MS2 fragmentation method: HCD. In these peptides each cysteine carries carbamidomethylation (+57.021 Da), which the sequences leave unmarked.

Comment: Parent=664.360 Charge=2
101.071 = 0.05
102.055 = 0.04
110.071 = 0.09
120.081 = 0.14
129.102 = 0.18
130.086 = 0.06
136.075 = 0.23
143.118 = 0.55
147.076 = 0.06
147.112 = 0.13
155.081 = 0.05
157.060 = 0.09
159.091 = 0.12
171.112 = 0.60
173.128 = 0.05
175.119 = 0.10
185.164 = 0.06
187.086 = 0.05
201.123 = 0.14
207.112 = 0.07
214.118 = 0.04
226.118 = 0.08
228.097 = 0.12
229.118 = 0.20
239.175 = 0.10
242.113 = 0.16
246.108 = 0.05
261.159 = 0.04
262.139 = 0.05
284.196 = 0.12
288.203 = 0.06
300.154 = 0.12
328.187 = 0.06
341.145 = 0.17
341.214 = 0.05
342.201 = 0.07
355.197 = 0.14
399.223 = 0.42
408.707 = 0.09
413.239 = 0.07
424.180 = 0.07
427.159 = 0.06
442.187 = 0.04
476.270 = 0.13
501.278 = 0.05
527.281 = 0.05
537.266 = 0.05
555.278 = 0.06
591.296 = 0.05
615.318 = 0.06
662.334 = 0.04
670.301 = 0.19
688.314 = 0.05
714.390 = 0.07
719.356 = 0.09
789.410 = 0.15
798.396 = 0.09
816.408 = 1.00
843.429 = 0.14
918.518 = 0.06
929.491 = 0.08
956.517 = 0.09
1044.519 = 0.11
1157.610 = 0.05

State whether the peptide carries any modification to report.
None.

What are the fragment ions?
y1 +K 147.112
y2 +D 262.139
y4 +TL 476.270
y5 +D 591.296
y6 +A 662.334
y7 +G 719.356
y8 +P 816.408
y8++ 408.707
y9 +I 929.491
y10 +D 1044.519
y11 +I 1157.610
b2 +AV 171.112
b3 +I 284.196
b4 +D 399.223
y1-H2O 129.102
y1-NH3 130.086
y8-H2O 798.396
a2 143.118
PG internal 155.081
ID-CO internal 201.123
PGA internal 226.118
ID internal 229.118
VID internal 328.187
PGAD internal 341.145
IDI internal 342.201
PGADTL internal 555.278

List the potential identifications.
AVIDIPGADTLDK (confidence 99%)

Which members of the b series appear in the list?
b2, b3 and b4.

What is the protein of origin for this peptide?
Long-chain-fatty-acid--CoA ligase 4 (ACSL4, O60488), residues 69 to 81.

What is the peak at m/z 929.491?
m/z: 929.491 | Ion: y9 | Description: the last 9 residues (IPGADTLDK), charge 1+

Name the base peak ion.
The peak at m/z 816.408 is y8: the last 8 residues (PGADTLDK), charge 1+.